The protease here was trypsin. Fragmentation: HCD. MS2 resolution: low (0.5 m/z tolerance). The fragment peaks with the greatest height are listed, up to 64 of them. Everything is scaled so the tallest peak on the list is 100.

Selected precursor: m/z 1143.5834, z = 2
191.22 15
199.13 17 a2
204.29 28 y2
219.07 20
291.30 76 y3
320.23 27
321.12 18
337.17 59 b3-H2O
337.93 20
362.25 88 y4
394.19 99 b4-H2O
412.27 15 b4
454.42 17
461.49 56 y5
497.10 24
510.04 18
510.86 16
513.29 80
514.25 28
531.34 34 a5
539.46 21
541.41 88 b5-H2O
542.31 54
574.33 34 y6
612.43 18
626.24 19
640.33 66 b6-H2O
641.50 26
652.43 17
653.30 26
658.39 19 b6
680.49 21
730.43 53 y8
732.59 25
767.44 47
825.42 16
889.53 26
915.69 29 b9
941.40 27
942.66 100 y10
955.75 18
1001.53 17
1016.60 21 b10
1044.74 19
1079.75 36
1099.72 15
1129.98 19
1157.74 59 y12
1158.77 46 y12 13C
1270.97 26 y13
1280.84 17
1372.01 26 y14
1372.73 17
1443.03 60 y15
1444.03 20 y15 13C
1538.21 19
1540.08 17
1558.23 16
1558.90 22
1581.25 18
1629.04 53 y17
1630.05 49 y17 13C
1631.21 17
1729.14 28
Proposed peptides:
1. EPQGFVADATINTPN[Deamidated]GVLVASGK | fairly high, 95%
Modified residues: deamidation on N15; Intensity explained: 57%; Order not shown by the fragments: E1-G4, F5-V6, A7-D8, N12-T13, P14-N15, G16-V17, G22-K23